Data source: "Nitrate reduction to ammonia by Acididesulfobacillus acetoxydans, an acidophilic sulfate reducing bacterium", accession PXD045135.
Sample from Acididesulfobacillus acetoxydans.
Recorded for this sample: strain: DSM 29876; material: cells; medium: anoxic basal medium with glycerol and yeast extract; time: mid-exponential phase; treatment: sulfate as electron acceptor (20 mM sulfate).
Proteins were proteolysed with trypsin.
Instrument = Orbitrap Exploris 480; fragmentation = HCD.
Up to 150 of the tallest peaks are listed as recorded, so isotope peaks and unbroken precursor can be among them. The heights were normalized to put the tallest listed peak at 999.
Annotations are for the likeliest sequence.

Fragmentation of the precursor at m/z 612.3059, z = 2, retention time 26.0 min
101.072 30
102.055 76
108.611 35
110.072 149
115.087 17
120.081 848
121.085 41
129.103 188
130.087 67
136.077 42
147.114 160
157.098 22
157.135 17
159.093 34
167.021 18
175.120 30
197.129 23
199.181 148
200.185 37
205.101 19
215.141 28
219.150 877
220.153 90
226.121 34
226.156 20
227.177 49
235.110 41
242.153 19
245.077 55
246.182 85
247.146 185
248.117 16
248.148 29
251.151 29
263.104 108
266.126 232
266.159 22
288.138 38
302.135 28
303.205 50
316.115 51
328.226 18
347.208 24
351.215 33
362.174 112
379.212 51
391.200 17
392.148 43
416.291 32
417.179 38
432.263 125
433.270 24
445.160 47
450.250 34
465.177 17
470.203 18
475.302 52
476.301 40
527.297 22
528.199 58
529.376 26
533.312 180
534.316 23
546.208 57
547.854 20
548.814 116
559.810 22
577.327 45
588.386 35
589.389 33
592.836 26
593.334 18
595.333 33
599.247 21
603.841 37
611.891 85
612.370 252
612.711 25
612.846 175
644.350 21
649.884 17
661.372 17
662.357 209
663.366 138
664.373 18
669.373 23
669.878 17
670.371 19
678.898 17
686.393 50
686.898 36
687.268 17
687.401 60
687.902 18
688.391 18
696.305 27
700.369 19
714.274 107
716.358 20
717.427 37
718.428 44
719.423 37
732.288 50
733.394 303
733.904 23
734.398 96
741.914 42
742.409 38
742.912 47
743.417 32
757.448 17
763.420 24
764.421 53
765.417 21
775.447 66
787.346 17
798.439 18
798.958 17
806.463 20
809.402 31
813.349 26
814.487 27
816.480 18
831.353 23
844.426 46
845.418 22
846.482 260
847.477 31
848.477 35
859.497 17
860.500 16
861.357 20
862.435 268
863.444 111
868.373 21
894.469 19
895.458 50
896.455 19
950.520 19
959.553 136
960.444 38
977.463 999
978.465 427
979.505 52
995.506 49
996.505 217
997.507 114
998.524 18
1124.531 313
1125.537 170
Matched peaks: 147.114 [y1 +K], 246.182 [y2 +V], 432.263 [y3 +W], 533.312 [y4 +T], 662.357 [y5 +E], 733.394 [y6 +A], 862.435 [y7 +E], 977.463 [y8 +D], 1124.531 [y9 +F], 247.146 [b2 +VF], 362.174 [b3 +D], 129.103 [y1-18], 130.087 [y1-17], 644.350 [y5-18], 844.426 [y7-18], 960.444 [y8-17], 219.150 [a2], 235.110 [internal FD-28], 245.077 [internal DE], 263.104 [internal FD], 288.138 [internal TW], 302.135 [internal AET], 316.115 [internal DEA], 392.148 [internal FDE], 417.179 [internal ETW], 445.160 [internal DEAE], 102.055 [imm E], 120.081 [imm F], 159.093 [imm W], 121.085 [imm F M+1], 220.153 [a2 M+1], 248.148 [b2 M+1], 433.270 [y3 M+1], 534.316 [y4 M+1], 663.366 [y5 M+1], 664.373 [y5 M+2], 734.398 [y6 M+1], 863.444 [y7 M+1], 978.465 [y8 M+1], 1125.537 [y9 M+1]
Candidates, best first:
1. VFDEAETWVK, probability 99%
Modifications: none
Formula: C57H82N12O18
Monoisotopic mass: 1222.5870 Da
Error: +8.4 ppm
Explained intensity: 58%
Bond coverage: 9 of 9
From protein: Pyridoxal 5'-phosphate synthase (DEACI_2119, A0A8S0X1T7)
Location: 92-101
Protein's organism: Acididesulfobacillus acetoxydans
Observed mass: 1222.597 Da
Residues the ladder does not order: none
Probable second peptide in the scan: AGHLAMDILGVK, charge 2, m/z 612.85; its peaks: 266.126 [b3], 303.205 [y3], 379.212 [b4], 416.291 [y4], 450.250 [b5], 529.376 [y5], 775.447 [y7], 809.402 [b8], 846.482 [y8], 979.505 [b10]